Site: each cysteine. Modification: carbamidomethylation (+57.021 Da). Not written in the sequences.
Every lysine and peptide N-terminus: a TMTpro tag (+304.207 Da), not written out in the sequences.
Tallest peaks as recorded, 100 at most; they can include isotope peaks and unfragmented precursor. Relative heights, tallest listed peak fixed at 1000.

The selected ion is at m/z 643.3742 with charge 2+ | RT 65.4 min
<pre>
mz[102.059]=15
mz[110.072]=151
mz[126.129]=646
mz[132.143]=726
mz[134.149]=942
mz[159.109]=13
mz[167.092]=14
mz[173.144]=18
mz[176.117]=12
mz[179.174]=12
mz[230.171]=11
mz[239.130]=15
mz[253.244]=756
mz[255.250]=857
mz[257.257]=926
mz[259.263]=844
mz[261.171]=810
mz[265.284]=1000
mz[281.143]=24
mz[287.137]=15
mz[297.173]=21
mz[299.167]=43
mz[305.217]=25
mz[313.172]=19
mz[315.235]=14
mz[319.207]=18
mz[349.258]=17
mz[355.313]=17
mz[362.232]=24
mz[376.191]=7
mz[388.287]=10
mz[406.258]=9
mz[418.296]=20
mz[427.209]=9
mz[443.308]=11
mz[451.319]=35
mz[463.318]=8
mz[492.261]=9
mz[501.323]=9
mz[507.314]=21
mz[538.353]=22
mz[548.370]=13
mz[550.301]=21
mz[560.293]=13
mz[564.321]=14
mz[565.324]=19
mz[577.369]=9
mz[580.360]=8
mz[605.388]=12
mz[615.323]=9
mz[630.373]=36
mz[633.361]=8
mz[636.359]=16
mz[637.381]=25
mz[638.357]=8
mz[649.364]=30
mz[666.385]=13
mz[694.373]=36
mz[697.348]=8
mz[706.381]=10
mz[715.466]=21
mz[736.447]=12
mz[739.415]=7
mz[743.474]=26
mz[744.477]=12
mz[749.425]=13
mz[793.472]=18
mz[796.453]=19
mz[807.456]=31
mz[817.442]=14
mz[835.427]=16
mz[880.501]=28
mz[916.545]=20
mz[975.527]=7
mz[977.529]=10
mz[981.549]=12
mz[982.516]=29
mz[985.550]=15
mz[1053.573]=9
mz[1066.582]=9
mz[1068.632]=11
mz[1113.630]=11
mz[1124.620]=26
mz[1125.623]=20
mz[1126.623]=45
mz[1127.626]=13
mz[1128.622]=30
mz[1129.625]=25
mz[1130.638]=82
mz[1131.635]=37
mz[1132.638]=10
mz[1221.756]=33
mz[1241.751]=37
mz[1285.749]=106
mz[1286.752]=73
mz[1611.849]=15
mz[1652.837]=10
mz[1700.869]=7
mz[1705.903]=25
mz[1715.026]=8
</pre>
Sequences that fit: {"GMGVGEK": "90%"}
Intensity explained: 27%; Bonds covered: 6 of 6; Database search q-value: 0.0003
Assignments: 451.319 y(1) | 580.360 y(2) | 637.381 y(3) | 736.447 y(4) | 793.472 y(5) | 362.232 b(1) | 550.301 b(3) | 649.364 b(4) | 706.381 b(5) | 835.427 b(6) | 126.129 reporter | 132.143 reporter | 134.149 reporter

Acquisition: Species sampled: Cricetulus griseus. Sample details: run type: fraction series; strain: CHO-K1 GS; material: cells; extract: tryptic peptides, high pH reversed-phase fraction; fraction: fraction 3. Protein cleavage by trypsin. The instrument in this experiment was timsTOF Pro.